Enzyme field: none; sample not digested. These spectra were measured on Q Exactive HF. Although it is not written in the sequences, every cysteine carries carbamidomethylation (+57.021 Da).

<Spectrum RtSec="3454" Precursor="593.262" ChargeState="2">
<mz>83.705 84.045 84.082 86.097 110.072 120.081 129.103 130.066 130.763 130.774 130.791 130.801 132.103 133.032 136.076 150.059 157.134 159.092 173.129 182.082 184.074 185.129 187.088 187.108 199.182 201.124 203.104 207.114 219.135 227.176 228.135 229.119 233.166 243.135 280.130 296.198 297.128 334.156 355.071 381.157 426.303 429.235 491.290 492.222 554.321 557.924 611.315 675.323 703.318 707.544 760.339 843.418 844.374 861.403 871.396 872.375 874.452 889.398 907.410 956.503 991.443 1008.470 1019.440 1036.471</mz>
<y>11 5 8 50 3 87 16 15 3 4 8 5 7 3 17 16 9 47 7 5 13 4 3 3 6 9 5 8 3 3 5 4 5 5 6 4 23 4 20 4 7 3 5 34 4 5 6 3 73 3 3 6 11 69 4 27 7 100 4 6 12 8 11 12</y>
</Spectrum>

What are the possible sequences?
  YRGDPNWFM (firm, 99%)

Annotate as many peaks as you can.
mz,ion
120.081,immonium F
136.076,immonium Y
150.059,y1
159.092,immonium W
297.128,y2
334.156,WF internal
492.222,b4
675.323,a6
703.318,b6
861.403,a7
871.396,b7-H2O
872.375,b7-NH3
889.398,b7
1008.470,a8
1019.440,b8-NH3
1036.471,b8

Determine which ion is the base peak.
Ion b7 is the peak at m/z 889.398: the first 7 residues (YRGDPNW), charge 1+.

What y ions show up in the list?
y1 and y2.